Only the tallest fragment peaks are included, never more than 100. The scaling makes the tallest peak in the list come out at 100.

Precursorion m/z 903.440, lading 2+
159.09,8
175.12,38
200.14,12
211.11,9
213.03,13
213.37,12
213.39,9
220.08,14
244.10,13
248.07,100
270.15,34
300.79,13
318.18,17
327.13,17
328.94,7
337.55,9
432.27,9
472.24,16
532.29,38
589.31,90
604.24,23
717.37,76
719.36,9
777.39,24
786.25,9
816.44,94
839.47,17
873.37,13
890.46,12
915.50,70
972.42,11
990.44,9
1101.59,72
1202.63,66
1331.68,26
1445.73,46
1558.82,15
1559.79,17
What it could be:
1) SC[Carbamidomethyl]LNETWVVQGPPYR, probability 99%
PTMs: carbamidomethylation on C2
Backbone bonds with an ion: 11 of 14
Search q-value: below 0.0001
From protein: E3 ubiquitin/ISG15 ligase TRIM25 (Trim25, Q6P7B3)
Residues: 35-49
Observed mass: 1804.865 Da
Interpreted peaks:
ion	m/z
imm W	159.09
y1	175.12
a2	220.08
int(NE)	244.10
b2	248.07
y4	532.29
y5	589.31
b5	604.24
y6	717.37
y7	816.44
b7-H2O	873.37
y8	915.50
b8-H2O	972.42
b8	990.44
y9	1101.59
y10	1202.63
y11	1331.68
y12	1445.73
y13	1558.82

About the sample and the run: This sample is of Rattus norvegicus origin. Recorded for this sample: strain: Sprague-Dawley; material: liver; treatment: disulfiram; dose: 100 mg/kg body weight; medium: standard diet; time: 12 weeks. The protease here was trypsin. Precursors were fragmented using HCD; instrument: Q Exactive.